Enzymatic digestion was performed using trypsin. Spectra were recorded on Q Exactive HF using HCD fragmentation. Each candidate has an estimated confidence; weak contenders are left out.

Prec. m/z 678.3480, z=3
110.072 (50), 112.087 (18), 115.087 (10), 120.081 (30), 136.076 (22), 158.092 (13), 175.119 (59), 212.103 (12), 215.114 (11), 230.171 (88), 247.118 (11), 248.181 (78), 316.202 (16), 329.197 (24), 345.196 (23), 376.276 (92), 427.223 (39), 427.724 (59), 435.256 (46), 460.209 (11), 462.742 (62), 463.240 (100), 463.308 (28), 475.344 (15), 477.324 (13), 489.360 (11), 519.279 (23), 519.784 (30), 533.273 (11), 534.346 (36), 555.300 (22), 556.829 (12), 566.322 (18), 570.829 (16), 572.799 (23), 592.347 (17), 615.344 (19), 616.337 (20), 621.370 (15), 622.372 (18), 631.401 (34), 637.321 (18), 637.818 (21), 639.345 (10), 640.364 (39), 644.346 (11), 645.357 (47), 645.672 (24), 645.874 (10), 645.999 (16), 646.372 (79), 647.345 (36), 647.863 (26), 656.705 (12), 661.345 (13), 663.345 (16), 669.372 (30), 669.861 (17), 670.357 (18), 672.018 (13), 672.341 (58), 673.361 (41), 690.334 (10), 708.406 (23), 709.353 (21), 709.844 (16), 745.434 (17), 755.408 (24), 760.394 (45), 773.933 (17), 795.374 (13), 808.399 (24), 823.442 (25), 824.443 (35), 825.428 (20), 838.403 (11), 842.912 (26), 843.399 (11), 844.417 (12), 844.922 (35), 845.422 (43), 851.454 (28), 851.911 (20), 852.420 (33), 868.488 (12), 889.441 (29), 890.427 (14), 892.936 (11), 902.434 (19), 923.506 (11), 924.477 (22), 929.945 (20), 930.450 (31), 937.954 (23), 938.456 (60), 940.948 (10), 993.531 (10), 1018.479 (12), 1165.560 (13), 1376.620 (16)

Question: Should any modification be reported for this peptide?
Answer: Yes. Mods: a TMT 6/10/11-plex tag on the N-terminus.

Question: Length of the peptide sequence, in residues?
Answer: 17 residues.

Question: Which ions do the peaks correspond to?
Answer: 112.087 -> Imm-R-17; 120.081 -> Imm-F; 158.092 -> y1-17; 175.119 -> y1; 215.114 -> y2-17; 230.171 -> cleaved tag; 329.197 -> b4^2+; 345.196 -> b1; 519.279 -> y5; 572.799 -> b8^2+; 616.337 -> y6; 637.321 -> b9^2+; 637.818 -> b9^2+ isotope; 640.364 -> b4-17; 672.341 -> precursor-18^3+; 673.361 -> y7; 709.353 -> b11^2+; 760.394 -> y8; 795.374 -> y15^2+; 808.399 -> b13^2+; 842.912 -> b14-18^2+; 843.399 -> b14-17^2+; 844.922 -> y16^2+; 845.422 -> y16^2+ isotope; 851.454 -> b6-17; 851.911 -> b14^2+; 852.420 -> b14^2+ isotope; 868.488 -> b6; 889.441 -> y9; 892.936 -> b15-17^2+; 929.945 -> b16^2+; 930.450 -> b16^2+ isotope; 1018.479 -> y10; 1165.560 -> y11; 1376.620 -> y13

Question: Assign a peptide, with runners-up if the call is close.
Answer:
* (tmt)-DVGRPNFEESGPTSVGR, probability 99%
Another precursor seems to contribute: (tmt)-GHAGSVDAIAVDSSGTK(tmt), 3+, precursor 677.37. Ions: 376.276 -> y1; 477.324 -> y2; 534.346 -> y3; 639.345 -> b5; 708.406 -> y5; 924.477 -> b8